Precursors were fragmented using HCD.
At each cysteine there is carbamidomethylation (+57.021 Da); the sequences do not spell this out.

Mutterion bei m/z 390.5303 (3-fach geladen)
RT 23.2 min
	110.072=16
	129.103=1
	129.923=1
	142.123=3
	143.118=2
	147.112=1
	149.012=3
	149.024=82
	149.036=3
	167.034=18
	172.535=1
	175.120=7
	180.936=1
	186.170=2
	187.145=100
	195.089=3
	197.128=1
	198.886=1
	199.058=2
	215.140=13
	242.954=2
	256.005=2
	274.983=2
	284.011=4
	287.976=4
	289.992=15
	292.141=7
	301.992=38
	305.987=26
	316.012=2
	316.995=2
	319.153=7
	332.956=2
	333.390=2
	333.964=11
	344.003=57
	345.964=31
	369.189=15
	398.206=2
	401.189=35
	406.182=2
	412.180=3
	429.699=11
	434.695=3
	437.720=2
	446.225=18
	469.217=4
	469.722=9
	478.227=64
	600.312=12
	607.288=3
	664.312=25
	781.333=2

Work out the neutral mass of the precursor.
1168.569 Da, found by subtracting 1.00728 from the m/z and multiplying the difference by 3.

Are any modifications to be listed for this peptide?
Yes. Present: oxidation on M9.

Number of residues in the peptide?
The peptide has 11 residues.

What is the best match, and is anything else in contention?
TIPGHGGIM(ox)DR
Match probability: 99%

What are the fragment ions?
110.072 (imm. H) | 175.120 (y1) | 187.145 (a2) | 195.089 (GH internal) | 197.128 (b2-H2O) | 215.140 (b2) | 292.141 (PGH internal) | 319.153 (y9^3) | 369.189 (y7-CH4SO^2) | 401.189 (y7^2) | 429.699 (y8^2) | 446.225 (y9-CH4SO^2) | 469.217 (y9-H2O^2) | 478.227 (y9^2) | 600.312 (y6-CH4SO) | 607.288 (y5) | 664.312 (y6)